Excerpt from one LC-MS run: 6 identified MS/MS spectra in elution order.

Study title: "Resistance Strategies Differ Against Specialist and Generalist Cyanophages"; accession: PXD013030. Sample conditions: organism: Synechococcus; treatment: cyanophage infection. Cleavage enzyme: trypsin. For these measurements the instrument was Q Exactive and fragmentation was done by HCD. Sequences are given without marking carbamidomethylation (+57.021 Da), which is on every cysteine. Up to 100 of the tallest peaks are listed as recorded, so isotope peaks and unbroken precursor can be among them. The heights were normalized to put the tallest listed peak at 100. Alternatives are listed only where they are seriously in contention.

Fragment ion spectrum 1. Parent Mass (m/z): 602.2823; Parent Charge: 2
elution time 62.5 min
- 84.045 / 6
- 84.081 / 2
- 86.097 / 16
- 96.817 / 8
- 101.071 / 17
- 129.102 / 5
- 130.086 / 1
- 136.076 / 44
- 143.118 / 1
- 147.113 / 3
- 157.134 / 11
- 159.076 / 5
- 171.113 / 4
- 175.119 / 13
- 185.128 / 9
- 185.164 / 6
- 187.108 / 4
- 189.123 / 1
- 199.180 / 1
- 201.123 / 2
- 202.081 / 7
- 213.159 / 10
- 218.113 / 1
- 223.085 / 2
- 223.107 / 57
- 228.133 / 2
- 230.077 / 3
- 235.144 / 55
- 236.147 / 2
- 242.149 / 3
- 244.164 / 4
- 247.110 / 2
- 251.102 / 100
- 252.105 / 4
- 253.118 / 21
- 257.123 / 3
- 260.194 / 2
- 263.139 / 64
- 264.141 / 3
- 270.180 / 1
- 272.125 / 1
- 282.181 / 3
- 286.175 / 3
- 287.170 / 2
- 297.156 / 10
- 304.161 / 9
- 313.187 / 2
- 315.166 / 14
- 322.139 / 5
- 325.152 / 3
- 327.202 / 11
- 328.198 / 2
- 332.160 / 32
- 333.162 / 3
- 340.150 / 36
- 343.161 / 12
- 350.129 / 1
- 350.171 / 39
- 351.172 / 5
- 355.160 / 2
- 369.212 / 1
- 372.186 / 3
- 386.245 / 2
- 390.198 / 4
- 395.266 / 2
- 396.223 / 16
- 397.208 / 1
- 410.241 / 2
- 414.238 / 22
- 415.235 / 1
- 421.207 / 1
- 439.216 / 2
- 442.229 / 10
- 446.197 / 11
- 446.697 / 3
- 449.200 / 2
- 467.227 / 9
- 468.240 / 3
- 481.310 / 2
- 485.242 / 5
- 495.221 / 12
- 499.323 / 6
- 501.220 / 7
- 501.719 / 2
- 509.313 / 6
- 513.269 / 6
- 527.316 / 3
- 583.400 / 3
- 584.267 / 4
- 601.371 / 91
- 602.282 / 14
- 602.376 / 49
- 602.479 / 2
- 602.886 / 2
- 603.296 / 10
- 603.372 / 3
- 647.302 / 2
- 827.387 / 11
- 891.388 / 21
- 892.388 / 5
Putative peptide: ALQPM(+15.99)EVDER
Confidence in the match: 90%
Mods: oxidation on M5; Error: -8.4 ppm; Observed mass: 1202.550 Da
Ions assigned: y1+ at 175.119 | y2+ at 304.161 | y5+ at 647.302 | y7+ at 891.388 | y7++ at 446.197 | b2+ at 185.128 | b3+ at 313.187 | b4+ at 410.241 | y7-CH4SO+ at 827.387 | y8-H2O++ at 501.220 | a2+ at 157.134 | immonium E-H2O at 84.045 | immonium L/I at 86.097 | immonium Q at 101.071 | y7++ isotope at 446.697 | y8-H2O++ isotope at 501.719 | y7+ isotope at 892.388

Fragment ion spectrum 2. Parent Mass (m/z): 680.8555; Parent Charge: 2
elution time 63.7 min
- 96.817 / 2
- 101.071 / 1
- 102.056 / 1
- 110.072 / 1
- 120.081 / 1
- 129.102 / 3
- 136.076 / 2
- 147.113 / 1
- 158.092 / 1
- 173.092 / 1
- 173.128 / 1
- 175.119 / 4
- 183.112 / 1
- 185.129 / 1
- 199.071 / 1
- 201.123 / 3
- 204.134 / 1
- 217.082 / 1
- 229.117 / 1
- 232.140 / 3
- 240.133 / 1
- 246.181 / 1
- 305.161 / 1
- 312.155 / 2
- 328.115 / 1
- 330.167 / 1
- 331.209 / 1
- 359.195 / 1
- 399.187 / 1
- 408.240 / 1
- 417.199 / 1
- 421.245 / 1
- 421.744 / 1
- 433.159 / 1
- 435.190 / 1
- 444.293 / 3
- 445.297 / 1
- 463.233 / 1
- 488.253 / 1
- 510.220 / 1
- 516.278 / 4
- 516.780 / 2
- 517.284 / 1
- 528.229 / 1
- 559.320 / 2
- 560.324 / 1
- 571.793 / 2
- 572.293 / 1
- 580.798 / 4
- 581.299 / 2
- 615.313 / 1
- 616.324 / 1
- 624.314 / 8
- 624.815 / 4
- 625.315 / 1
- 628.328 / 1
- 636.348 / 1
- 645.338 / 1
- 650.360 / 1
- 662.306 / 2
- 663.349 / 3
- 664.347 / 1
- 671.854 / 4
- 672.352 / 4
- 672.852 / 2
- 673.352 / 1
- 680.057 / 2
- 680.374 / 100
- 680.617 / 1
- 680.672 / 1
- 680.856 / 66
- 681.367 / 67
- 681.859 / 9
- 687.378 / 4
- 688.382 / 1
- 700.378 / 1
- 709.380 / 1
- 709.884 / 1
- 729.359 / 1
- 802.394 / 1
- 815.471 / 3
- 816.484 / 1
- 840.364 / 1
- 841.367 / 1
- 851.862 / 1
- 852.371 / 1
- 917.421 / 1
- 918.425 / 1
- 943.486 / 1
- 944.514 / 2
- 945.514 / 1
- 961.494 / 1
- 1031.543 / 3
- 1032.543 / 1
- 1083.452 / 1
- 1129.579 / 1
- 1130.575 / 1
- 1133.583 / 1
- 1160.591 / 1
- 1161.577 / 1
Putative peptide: LSESEKQDLVGR
Confidence in the match: 99%
Mods: none; Error: -2.2 ppm; Observed mass: 1359.696 Da
Ions assigned: y1+ at 175.119 | y2+ at 232.140 | y3+ at 331.209 | y4+ at 444.293 | y5+ at 559.320 | y6+ at 687.378 | y7+ at 815.471 | y7++ at 408.240 | y8+ at 944.514 | y9+ at 1031.543 | y9++ at 516.278 | y10+ at 1160.591 | y10++ at 580.798 | y11++ at 624.314 | b2+ at 201.123 | b3+ at 330.167 | b4+ at 417.199 | b7+ at 802.394 | b8+ at 917.421 | b10+ at 1129.579 | y1-NH3+ at 158.092 | y10-H2O++ at 571.793 | y11-H2O++ at 615.313 | b2-H2O+ at 183.112 | b3-H2O+ at 312.155 | b4-H2O+ at 399.187 | b5-H2O+ at 528.229 | a2+ at 173.128 | prec-H2O++ at 671.854 | prec++ at 680.856 | int SE-H2O at 199.071 | int SE at 217.082 | int DL at 229.117 | int SESE at 433.159 | immonium Q at 101.071 | immonium E at 102.056 | y4+ isotope at 445.297 | y9++ isotope at 516.780 | y9++ 2nd isotope at 517.284 | y5+ isotope at 560.324 | y10-H2O++ isotope at 572.293 | y10++ isotope at 581.299 | y11++ isotope at 624.815 | y11++ 2nd isotope at 625.315 | prec-H2O++ isotope at 672.352 | prec-H2O++ 2nd isotope at 672.852 | prec-H2O++ 3rd isotope at 673.352 | y6+ isotope at 688.382 | b8+ isotope at 918.425 | y8+ isotope at 945.514 | y9+ isotope at 1032.543 | b10+ isotope at 1130.575

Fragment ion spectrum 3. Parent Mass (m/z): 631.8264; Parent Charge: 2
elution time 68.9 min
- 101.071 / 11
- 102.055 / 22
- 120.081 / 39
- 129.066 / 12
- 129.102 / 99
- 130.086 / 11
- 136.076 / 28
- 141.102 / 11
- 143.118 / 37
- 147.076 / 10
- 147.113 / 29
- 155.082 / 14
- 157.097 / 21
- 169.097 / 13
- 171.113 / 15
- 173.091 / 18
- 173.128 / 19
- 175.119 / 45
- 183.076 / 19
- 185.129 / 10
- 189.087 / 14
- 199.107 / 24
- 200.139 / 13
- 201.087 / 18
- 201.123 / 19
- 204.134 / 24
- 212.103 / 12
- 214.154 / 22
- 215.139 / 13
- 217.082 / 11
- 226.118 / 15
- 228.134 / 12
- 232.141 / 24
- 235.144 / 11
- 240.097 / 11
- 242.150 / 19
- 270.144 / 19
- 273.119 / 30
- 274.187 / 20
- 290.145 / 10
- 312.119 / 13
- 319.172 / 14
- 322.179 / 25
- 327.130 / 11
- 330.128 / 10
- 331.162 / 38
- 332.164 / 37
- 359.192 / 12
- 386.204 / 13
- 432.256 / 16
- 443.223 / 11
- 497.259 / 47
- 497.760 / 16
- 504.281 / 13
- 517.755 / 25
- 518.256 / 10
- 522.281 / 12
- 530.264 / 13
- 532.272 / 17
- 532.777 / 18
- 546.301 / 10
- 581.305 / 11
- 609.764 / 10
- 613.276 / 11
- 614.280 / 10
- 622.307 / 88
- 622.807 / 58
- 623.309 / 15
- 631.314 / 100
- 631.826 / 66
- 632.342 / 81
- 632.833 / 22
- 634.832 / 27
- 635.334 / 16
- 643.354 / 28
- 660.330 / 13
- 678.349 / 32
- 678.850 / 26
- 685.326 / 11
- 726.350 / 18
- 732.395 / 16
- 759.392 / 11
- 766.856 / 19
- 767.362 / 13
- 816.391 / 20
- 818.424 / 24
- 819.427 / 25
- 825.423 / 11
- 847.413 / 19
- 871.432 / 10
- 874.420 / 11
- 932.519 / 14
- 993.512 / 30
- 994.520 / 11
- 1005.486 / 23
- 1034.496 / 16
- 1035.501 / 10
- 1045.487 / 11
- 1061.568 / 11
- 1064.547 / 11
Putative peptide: TPAPAVLEHDGR
Confidence in the match: 99%
Mods: none; Error: -2.6 ppm; Observed mass: 1261.638 Da
Ions assigned: y1+ at 175.119 | y2+ at 232.141 | y5+ at 613.276 | y6+ at 726.350 | y7+ at 825.423 | y9+ at 993.512 | y9++ at 497.259 | y10+ at 1064.547 | y10++ at 532.777 | y11++ at 581.305 | b2+ at 199.107 | b3+ at 270.144 | a2+ at 171.113 | a3+ at 242.150 | prec++ at 631.826 | immonium E at 102.055 | y9++ isotope at 497.760 | y9+ isotope at 994.520

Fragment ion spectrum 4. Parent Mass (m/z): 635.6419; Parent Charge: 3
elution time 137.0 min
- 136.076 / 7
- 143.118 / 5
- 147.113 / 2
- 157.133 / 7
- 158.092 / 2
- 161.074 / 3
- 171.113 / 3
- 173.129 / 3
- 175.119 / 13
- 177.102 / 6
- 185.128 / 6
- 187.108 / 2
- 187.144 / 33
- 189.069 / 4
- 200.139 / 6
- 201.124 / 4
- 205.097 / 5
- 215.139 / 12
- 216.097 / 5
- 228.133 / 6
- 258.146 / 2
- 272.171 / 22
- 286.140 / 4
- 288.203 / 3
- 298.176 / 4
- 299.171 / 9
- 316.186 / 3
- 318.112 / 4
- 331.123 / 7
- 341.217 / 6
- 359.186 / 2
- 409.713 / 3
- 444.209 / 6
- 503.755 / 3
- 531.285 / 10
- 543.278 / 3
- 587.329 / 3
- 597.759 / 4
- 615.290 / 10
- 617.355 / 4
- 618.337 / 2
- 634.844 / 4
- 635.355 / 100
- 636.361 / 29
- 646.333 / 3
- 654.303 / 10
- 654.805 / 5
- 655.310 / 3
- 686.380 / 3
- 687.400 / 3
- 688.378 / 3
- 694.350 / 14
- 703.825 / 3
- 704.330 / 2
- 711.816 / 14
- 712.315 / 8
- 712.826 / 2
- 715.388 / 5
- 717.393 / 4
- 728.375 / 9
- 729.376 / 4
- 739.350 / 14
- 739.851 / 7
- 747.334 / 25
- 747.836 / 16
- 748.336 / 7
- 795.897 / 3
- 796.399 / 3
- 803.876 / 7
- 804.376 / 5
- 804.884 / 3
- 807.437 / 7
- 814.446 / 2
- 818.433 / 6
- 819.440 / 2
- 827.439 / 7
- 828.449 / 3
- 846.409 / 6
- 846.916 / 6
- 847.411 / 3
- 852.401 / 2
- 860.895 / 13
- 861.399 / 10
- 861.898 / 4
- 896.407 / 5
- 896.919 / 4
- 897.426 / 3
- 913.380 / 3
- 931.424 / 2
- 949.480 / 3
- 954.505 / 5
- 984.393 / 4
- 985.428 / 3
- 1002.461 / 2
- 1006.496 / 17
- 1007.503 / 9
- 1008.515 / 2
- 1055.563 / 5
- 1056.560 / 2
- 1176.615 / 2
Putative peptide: LANLADLTCDSDGRLDR
Confidence in the match: 99%
Mods: only the fixed ones; Error: -1.0 ppm; Observed mass: 1903.904 Da
Ions assigned: y1+ at 175.119 | y7++ at 409.713 | y10++ at 597.759 | y11++ at 654.303 | y12++ at 711.816 | y13++ at 747.334 | y14++ at 803.876 | y15++ at 860.895 | b2+ at 185.128 | b3+ at 299.171 | y1-NH3+ at 158.092 | a2+ at 157.133 | y11++ isotope at 654.805 | y11++ 2nd isotope at 655.310 | y12++ isotope at 712.315 | y13++ isotope at 747.836 | y13++ 2nd isotope at 748.336 | y14++ isotope at 804.376 | y14++ 2nd isotope at 804.884 | y15++ isotope at 861.399 | y15++ 2nd isotope at 861.898
Likely co-fragmented peptide: SQDLVLPMDPR/2 at m/z 635.83, with b2+ at 216.097 | y2+ at 272.171 | b3+ at 331.123 | b4+ at 444.209 | b5+ at 543.278 | y5+ at 615.290 | y6+ at 728.375 | y7+ at 827.439

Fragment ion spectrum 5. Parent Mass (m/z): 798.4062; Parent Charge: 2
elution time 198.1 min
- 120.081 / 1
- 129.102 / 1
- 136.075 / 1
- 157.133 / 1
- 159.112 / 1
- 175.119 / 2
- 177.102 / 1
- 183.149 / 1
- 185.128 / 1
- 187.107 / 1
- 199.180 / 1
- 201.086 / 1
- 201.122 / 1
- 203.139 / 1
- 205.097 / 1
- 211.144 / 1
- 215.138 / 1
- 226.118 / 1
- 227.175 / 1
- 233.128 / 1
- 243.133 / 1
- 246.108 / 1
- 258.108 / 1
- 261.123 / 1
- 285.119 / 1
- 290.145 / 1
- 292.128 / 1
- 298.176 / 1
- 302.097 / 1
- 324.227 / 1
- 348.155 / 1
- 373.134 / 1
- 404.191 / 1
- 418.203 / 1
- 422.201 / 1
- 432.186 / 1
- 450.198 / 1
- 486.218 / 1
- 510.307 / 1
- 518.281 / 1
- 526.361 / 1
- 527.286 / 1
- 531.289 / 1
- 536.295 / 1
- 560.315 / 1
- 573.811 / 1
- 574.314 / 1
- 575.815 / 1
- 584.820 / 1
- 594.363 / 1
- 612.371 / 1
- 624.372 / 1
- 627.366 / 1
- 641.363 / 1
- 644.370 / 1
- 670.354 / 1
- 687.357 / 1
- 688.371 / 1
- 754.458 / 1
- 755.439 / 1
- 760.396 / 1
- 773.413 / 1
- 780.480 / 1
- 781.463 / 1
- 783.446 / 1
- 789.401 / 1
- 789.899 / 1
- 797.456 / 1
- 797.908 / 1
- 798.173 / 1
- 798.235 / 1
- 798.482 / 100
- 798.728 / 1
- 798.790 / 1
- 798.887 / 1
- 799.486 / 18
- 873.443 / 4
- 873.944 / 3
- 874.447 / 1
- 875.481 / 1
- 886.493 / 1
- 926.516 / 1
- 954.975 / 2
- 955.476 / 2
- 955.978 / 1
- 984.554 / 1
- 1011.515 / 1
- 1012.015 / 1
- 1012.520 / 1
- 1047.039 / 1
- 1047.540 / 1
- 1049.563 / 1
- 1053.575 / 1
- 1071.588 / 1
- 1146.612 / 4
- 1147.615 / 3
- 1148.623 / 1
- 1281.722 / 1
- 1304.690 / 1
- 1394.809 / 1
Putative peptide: GFSGTPYLELLQDR
Confidence in the match: 99%
Mods: none; Error: -0.8 ppm; Observed mass: 1594.798 Da
Ions assigned: y1+ at 175.119 | y2+ at 290.145 | y3+ at 418.203 | y4+ at 531.289 | y5+ at 644.370 | y6+ at 773.413 | y7+ at 886.493 | y8+ at 1049.563 | y9+ at 1146.612 | y9++ at 573.811 | y11+ at 1304.690 | b2+ at 205.097 | b3+ at 292.128 | b5+ at 450.198 | y12-H2O++ at 687.357 | b5-H2O+ at 432.186 | a2+ at 177.102 | a5+ at 422.201 | prec-H2O++ at 789.401 | int SGT at 246.108 | immonium F at 120.081 | immonium Y at 136.075 | y9++ isotope at 574.314 | prec-H2O++ isotope at 789.899 | y9+ isotope at 1147.615 | y9+ 2nd isotope at 1148.623

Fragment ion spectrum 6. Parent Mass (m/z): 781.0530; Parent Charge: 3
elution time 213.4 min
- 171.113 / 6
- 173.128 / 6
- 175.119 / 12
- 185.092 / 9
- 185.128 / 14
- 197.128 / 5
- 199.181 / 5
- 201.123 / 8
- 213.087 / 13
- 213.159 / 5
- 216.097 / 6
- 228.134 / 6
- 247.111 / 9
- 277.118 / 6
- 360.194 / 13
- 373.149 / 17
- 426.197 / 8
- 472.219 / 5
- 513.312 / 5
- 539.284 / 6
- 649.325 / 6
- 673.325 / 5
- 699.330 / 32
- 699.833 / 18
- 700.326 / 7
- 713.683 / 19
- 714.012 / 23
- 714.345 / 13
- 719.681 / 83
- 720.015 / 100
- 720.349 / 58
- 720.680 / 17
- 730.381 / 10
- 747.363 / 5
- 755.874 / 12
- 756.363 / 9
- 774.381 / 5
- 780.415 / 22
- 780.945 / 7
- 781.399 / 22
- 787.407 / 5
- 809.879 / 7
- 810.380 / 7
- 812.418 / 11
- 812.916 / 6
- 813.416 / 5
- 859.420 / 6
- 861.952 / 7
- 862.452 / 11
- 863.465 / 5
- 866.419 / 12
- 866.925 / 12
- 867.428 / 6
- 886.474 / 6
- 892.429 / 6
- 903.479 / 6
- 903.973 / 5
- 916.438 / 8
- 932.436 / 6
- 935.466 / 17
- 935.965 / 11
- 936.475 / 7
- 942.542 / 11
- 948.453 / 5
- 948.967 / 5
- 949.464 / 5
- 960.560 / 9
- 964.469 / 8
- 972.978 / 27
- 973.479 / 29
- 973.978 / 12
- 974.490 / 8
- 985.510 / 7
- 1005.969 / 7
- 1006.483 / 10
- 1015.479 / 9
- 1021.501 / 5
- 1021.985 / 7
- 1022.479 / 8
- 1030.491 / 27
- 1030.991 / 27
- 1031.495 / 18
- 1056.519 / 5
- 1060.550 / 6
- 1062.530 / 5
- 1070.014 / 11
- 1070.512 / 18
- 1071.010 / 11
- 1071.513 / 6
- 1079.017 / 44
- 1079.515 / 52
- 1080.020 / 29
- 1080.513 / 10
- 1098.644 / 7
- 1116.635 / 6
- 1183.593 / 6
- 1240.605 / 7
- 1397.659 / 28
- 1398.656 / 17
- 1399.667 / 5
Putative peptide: ADWVM(+15.99)VLLPDEFQKDVYEK
Confidence in the match: 99%
Mods: oxidation on M5; Error: +1.0 ppm; Observed mass: 2340.137 Da
Ions assigned: y11+ at 1397.659 | y11++ at 699.330 | y12++ at 755.874 | y13++ at 812.418 | y14++ at 861.952 | y15++ at 935.466 | b3+ at 373.149 | b4+ at 472.219 | y12-NH3++ at 747.363 | y11++ isotope at 699.833 | y13++ isotope at 812.916 | y13++ 2nd isotope at 813.416 | y14++ isotope at 862.452 | y15++ isotope at 935.965 | y15++ 2nd isotope at 936.475 | y11+ isotope at 1398.656 | y11+ 2nd isotope at 1399.667